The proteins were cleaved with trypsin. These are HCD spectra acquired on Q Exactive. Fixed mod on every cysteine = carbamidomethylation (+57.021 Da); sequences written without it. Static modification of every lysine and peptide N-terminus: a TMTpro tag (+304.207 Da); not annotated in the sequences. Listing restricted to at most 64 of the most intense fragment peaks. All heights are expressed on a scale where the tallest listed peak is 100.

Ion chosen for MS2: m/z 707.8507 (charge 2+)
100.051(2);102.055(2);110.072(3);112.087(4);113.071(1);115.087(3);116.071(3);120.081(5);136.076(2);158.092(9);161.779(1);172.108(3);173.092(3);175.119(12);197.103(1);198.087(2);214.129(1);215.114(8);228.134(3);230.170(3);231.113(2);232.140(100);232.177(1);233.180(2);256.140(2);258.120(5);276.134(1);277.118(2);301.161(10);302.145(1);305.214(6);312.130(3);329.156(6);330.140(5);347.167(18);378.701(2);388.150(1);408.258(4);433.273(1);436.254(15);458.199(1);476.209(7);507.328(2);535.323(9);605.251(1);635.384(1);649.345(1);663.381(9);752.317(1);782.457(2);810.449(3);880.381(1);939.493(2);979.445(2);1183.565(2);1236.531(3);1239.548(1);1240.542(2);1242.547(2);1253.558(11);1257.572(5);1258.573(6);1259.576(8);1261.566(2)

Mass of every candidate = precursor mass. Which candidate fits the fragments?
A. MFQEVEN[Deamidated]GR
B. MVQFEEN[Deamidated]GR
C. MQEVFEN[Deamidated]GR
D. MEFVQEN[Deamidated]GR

B = MVQFEEN[Deamidated]GR.

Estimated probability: 99%
Peak assignments: imm E at 102.055 | imm R-NH3 at 112.087 | imm F at 120.081 | y1-NH3 at 158.092 | y1 at 175.119 | y2-H2O at 214.129 | y2-NH3 at 215.114 | internal VQ at 228.134 | y2 at 232.140 | internal QF at 276.134 | internal FE at 277.118 | whole tag at 305.214 | y3-H2O at 329.156 | y3-NH3 at 330.140 | y3 at 347.167 | a1 at 408.258 | b1 at 436.254 | y4-H2O at 458.199 | y4 at 476.209 | a2 at 507.328 | b2 at 535.323 | y5 at 605.251 | a3 at 635.384 | b3 at 663.381 | y6 at 752.317 | a4 at 782.457 | b4 at 810.449 | y7 at 880.381 | b5 at 939.493 | y8 at 979.445 | b7 at 1183.565